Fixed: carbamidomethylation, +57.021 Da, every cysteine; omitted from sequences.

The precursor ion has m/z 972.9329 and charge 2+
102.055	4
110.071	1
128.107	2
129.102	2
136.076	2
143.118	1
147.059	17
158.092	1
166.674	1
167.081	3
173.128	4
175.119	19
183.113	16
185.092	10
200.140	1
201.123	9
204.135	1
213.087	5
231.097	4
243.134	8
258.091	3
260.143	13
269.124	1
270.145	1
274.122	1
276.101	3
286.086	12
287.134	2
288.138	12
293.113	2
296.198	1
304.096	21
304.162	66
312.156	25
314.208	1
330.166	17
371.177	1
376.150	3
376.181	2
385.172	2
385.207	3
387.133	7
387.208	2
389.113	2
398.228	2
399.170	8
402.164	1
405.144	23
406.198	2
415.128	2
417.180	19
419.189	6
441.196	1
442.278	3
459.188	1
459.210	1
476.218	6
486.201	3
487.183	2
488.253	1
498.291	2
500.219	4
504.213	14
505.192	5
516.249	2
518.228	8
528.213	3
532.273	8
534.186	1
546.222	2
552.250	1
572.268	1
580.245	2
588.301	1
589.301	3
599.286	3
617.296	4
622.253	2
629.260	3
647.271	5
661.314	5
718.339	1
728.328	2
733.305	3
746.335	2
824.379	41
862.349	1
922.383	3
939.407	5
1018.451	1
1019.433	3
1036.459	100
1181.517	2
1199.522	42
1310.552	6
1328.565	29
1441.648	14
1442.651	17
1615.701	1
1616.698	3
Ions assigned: imm. E at 102.055; imm. Y at 136.076; y1-NH3 at 158.092; y1 at 175.119; internal-PD-CO at 185.092; internal-PD at 213.087; internal-TE at 231.097; internal-LE at 243.134; y2-NH3 at 287.134; internal-EY at 293.113; y2 at 304.162; internal-YPD at 376.150; y3-NH3 at 402.164; internal-LEY at 406.198; y3 at 419.189; a4 at 476.218; b4-H2O at 486.201; b4 at 504.213; internal-EYPD at 505.192; y4 at 532.273; a5 at 589.301; b5-H2O at 599.286; b5 at 617.296; y5 at 661.314; a6 at 718.339; b6-H2O at 728.328; internal-PDYELD at 733.305; b6 at 746.335; y6 at 824.379; y7-NH3 at 922.383; y7 at 939.407; y8-H2O at 1018.451; y8-NH3 at 1019.433; y8 at 1036.459; y9-H2O at 1181.517; y9 at 1199.522; y10-H2O at 1310.552; y10 at 1328.565; y11 at 1441.648; y11 iso1 at 1442.651
Interpretation: [+43.0058]-VTEMLEYPDYELDER (prob. 0.99)
Mods: carbamylation on the N-terminus
Chemical formula: C84H125N19O32S
Mass error: +2.8 ppm
Intensity explained: 61%
Backbone bonds with an ion: 11 of 14
Protein match: Titin (TTN, Q8WZ42)
Location: 31054-31068
Observed mass: 1943.851 Da
Order not shown by the fragments: V1-M4

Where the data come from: The sample was prepared from Homo sapiens. Recorded for this sample: clinical group: histologically normal; time: adult; material: heart; extract: SDS-PAGE gel protein fractionation; method: gel fractionation, LTQ Orbitrap Velos; fraction: 01. Digest: trypsin. The data were collected using HCD fragmentation.